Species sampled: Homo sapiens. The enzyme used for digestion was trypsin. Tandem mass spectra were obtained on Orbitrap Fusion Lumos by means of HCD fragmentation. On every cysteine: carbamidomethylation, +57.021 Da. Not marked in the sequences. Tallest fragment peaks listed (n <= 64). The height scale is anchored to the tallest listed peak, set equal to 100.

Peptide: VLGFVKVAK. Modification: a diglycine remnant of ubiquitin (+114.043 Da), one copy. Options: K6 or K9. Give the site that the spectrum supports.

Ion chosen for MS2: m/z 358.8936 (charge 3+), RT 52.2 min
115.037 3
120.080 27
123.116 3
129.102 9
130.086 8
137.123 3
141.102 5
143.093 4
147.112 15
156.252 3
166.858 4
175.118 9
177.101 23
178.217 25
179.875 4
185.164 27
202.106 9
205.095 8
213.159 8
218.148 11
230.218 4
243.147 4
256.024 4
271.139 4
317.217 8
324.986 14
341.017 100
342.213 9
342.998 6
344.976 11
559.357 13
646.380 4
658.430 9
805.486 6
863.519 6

Supporting ion data: y1+ at 147.112, y2+ at 218.148 and y3+ at 317.217. Fit: K6, not K9. With the modification at K6, the peptide reads VLGFVK(+114.04)VAK.

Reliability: 0.99
Interpreted peaks:
ion	m/z
y1+	147.112
y2+	218.148
y3+	317.217
y4+	559.357
y5+	658.430
y6+	805.486
b2+	213.159
y1-H2O+	129.102
y1-NH3+	130.086
a2+	185.164
immonium F	120.080